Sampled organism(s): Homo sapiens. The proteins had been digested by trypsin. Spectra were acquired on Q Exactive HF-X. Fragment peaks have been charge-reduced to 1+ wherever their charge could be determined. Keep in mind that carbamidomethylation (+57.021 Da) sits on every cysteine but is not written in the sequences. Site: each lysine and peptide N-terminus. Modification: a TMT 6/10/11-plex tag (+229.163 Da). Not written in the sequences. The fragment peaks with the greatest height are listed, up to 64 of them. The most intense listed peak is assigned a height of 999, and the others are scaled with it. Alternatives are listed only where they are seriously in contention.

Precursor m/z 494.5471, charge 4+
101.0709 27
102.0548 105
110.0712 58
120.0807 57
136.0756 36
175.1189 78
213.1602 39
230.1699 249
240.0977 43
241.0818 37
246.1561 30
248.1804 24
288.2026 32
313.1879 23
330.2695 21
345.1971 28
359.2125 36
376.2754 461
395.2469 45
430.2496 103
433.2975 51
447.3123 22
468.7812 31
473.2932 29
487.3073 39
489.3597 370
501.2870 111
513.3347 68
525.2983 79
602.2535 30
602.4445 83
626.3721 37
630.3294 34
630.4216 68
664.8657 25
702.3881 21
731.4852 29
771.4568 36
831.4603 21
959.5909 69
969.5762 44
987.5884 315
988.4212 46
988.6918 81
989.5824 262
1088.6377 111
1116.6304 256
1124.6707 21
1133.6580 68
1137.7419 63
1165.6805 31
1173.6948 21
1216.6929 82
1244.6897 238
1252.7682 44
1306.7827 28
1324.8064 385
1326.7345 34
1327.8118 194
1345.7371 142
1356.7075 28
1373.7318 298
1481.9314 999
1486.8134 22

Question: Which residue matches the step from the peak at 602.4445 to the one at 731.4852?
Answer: Between the peaks lies a gap of 129.0407, matching glutamate (E), for which the residue mass is 129.0426.

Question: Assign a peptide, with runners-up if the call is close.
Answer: EAAEKEQELLK - 99%

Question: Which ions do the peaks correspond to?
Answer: [(101.0709, "imm. Q"), (102.0548, "imm. E"), (230.1699, "cleaved tag"), (359.2125, "b1"), (376.2754, "y1"), (430.2496, "b2"), (473.2932, "a3"), (487.3073, "int(EK)"), (489.3597, "y2"), (501.2870, "b3"), (602.4445, "y3"), (630.3294, "b4"), (731.4852, "y4"), (959.5909, "a5"), (969.5762, "b5-H2O"), (987.5884, "b5"), (1088.6377, "a6"), (1116.6304, "b6"), (1216.6929, "a7"), (1244.6897, "b7"), (1345.7371, "a8"), (1356.7075, "b8-NH3"), (1373.7318, "b8"), (1486.8134, "b9")]